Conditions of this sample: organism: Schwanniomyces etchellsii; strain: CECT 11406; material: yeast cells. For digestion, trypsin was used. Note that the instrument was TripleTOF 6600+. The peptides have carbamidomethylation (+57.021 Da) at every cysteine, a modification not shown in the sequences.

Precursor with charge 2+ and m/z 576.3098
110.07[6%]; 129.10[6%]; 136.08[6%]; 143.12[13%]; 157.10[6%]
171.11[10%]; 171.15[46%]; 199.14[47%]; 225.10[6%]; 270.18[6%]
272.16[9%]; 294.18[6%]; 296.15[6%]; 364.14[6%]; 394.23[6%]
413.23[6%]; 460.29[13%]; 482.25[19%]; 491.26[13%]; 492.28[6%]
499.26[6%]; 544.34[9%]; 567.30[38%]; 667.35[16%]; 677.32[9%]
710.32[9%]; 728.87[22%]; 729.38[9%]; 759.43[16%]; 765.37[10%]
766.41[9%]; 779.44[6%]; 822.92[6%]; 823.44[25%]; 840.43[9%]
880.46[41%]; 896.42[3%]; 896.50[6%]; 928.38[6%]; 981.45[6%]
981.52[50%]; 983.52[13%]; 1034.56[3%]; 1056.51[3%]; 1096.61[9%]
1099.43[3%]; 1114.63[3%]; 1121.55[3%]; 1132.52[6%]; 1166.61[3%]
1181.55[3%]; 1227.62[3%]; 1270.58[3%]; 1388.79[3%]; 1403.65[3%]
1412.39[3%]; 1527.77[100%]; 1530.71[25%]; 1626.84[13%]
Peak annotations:
129.10: y1-H2O
143.12: a2
272.16: b3
294.18: y2
482.25: y9-H2O++
491.26: y9++
567.30: precursor-H2O++
667.35: y5
766.41: y6
823.44: y7
840.43: b9-H2O
880.46: y8
981.52: y9
ID: GLTGGVEMLFK, 99%
Molecular formula: C52H86N12O15S
Precursor mass error: -0.5 ppm
Matched intensity: 34%
Measured neutral mass: 1150.605 Da
Residues whose order the peaks leave open: G1-L2, E7-L9, F10-K11